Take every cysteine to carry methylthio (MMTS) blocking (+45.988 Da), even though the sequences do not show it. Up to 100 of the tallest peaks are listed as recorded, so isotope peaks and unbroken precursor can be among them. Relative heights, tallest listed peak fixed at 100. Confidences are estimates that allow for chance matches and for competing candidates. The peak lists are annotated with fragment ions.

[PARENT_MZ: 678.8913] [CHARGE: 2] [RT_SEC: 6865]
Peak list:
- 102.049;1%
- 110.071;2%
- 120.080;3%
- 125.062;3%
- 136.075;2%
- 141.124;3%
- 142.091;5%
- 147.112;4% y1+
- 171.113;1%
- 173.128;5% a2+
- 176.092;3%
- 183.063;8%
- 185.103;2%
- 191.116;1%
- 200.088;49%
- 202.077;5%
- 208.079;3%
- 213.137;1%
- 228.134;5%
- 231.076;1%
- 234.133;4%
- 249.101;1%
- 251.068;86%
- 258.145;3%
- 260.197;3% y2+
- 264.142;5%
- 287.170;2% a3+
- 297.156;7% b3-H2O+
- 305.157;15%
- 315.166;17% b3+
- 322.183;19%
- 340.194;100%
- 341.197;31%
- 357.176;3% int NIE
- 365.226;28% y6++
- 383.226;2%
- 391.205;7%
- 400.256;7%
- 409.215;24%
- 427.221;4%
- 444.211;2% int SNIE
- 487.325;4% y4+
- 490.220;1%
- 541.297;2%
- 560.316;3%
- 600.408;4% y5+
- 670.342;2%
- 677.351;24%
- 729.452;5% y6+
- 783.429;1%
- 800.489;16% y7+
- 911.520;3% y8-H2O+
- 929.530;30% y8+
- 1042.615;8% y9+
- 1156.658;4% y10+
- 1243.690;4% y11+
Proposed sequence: LSNIEAEINLLK
Match confidence: 0.99
Molecular formula: C60H105N15O20 | Monoisotopic mass: 1355.7660 Da | Mass error: +1.5 ppm | Share of listed intensity explained: 25% | From protein: Intermediate filament protein A (HPBE_LOCUS11501, A0A3P8CL22) | Location: 179-190 | Neutral mass: 1355.768 Da

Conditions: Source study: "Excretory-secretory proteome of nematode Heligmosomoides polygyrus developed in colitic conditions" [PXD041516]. Species of origin: Heligmosomoides polygyrus bakeri. The sample: material: excretory-secretory products; time: L4 stage (6 days post infection). Cleaved with trypsin. Data acquired on LTQ Orbitrap Elite.